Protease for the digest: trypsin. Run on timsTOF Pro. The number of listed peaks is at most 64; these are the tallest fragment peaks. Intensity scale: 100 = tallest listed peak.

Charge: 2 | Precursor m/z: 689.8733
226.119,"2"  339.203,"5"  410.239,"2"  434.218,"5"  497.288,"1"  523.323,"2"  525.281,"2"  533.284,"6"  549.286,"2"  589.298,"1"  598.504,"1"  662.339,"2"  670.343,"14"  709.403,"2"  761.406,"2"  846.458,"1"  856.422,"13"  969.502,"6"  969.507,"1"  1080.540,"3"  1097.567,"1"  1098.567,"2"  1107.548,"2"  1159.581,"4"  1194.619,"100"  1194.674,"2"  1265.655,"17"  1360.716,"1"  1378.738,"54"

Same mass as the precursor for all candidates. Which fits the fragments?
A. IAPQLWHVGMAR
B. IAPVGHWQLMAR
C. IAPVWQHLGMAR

Best fit: A

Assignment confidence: very high
Labelled peaks: 1194.619 y10, 1378.738 precursor, 1265.655 y11, 670.343 y6, 856.422 y7, 533.284 y5, 339.203 int PQL, 434.218 y4, 1080.540 y9-NH3, 226.119 int PQ, 410.239 b4, 662.339 int PQLWH, 709.403 b6, 523.323 b5, 761.406 int PQLWHV, 549.286 y9++, 525.281 int PQLW, 1098.567 y9 isotope, 1097.567 y9, 969.507 y8, 846.458 b7, 589.298 y10-NH3++